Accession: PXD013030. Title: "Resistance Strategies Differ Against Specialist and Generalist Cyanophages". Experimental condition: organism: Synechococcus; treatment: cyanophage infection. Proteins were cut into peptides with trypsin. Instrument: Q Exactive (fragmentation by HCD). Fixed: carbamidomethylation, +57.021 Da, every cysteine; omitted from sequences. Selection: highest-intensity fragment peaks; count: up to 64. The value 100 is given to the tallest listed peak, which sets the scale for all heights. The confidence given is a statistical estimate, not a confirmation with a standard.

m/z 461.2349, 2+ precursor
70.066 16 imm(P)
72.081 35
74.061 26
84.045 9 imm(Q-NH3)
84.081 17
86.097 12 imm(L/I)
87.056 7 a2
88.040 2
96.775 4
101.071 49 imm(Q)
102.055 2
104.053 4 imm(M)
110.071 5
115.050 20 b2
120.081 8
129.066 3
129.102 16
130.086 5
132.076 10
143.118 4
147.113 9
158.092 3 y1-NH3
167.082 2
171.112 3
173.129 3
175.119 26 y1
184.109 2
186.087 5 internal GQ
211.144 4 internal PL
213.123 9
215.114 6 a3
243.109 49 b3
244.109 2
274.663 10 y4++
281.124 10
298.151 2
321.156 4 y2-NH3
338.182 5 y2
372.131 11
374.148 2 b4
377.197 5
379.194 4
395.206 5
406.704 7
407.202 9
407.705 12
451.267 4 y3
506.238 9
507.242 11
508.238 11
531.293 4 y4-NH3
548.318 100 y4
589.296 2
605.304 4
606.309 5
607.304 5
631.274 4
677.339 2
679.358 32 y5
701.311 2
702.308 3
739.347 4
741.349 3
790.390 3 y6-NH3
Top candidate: GGQMPLYR (prob. 0.99)
Modifications: none | Share of listed intensity explained: 56% | Backbone bonds with an ion: 6 of 7 | Observed mass: 920.455 Da | Peptide ends: one end was not made by the enzyme | Residues the ladder does not order: none